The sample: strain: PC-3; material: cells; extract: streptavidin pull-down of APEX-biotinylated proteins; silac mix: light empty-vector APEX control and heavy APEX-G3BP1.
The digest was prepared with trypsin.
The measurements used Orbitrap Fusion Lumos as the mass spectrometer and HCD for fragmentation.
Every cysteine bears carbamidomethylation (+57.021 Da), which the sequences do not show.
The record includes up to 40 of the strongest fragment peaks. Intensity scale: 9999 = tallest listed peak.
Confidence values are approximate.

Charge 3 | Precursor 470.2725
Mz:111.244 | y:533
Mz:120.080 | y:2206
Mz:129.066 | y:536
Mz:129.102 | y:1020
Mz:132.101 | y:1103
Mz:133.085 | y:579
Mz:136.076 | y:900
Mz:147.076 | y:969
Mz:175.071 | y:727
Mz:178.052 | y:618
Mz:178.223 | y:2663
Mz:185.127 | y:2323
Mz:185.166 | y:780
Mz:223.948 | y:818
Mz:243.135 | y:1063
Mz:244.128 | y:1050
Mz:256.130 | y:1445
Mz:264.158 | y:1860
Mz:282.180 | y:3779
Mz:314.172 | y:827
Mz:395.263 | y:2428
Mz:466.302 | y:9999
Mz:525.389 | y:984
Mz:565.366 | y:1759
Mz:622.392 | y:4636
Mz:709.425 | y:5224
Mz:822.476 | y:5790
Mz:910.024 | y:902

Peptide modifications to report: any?
Yes, the peptide is modified: a heavy SILAC label on R14.

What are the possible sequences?
SSVLEALSGVALPR[Label:13C(6)15N(4)] 0.99

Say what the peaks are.
a2	147.076
b2	175.071
y1	185.127
internal LE	243.135
internal SGV	244.128
b3-18	256.130
y2	282.180
internal LEA	314.172
y3	395.263
y4	466.302
y5	565.366
y6	622.392
y7	709.425

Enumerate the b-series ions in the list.
b2.

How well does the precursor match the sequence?
Computed m/z 470.2726, giving -0.3 ppm error.

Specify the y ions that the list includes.
y1, y2, y3, y4, y5, y6 and y7.

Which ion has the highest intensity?
Identity of m/z 466.302: y4 - the last 4 residues (ALPR), charge 1+.